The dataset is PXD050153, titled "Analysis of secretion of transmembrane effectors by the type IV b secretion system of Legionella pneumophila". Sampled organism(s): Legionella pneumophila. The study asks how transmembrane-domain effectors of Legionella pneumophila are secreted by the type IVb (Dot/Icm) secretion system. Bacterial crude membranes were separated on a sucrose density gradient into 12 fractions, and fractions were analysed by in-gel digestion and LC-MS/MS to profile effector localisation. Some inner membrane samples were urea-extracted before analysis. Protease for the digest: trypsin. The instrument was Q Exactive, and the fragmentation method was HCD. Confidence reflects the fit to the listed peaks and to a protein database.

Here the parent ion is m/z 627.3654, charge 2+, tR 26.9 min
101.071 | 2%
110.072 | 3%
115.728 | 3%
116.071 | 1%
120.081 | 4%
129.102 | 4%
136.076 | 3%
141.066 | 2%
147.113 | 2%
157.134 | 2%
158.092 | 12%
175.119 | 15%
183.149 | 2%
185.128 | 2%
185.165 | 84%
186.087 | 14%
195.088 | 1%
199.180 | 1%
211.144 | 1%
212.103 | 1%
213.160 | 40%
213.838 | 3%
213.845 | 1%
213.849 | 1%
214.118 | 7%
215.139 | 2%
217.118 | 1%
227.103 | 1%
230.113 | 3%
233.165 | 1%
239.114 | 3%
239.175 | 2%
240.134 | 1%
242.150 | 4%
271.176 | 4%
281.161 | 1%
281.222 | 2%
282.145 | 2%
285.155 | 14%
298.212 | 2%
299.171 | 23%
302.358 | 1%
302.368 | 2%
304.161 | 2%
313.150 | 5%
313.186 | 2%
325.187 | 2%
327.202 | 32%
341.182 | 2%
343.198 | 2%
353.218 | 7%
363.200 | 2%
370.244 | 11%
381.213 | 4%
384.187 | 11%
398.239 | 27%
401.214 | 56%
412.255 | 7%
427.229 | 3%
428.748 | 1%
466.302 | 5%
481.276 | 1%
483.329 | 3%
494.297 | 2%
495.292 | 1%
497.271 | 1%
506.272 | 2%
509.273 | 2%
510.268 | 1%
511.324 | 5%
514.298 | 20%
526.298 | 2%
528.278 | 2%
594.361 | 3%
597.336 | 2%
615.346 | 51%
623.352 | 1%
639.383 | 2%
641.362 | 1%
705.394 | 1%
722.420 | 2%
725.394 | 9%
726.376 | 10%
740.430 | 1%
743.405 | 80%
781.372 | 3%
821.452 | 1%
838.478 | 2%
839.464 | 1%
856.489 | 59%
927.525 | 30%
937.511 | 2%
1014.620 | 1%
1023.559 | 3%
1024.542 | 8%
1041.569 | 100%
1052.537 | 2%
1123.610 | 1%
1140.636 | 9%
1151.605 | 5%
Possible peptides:
1) IVNALQTLPER: 99%
Mods: none
Precursor error: +1.8 ppm
Bonds covered: 10 of 10
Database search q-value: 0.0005
Order not fixed by the main ion series: none
Matched peaks: 175.119 -> y1, 304.161 -> y2, 401.214 -> y3, 514.298 -> y4, 615.346 -> y5, 743.405 -> y6, 856.489 -> y7, 428.748 -> y7++, 927.525 -> y8, 1041.569 -> y9, 1140.636 -> y10, 213.160 -> b2, 327.202 -> b3, 398.239 -> b4, 511.324 -> b5, 639.383 -> b6, 740.430 -> b7, 158.092 -> y1-NH3, 384.187 -> y3-NH3, 497.271 -> y4-NH3, 597.336 -> y5-H2O, 299.171 -> y5-H2O++, 725.394 -> y6-H2O, 726.376 -> y6-NH3, 363.200 -> y6-H2O++, 838.478 -> y7-H2O, 839.464 -> y7-NH3, 1023.559 -> y9-H2O, 1024.542 -> y9-NH3, 1123.610 -> y10-NH3, 381.213 -> b4-NH3, 494.297 -> b5-NH3, 722.420 -> b7-H2O, 185.165 -> a2, 370.244 -> a4, 483.329 -> a5, 157.134 -> internal AL-CO, 183.149 -> internal LP-CO, 185.128 -> internal AL, 186.087 -> internal NA, 211.144 -> internal LP, 212.103 -> internal QT-H2O, 214.118 -> internal VN, 215.139 -> internal TL, 227.103 -> internal PE, 230.113 -> internal QT, 242.150 -> internal LQ, 285.155 -> internal VNA, 313.186 -> internal ALQ, 325.187 -> internal LQT-H2O, 343.198 -> internal LQT, 427.229 -> internal NALQ, 101.071 -> imm Q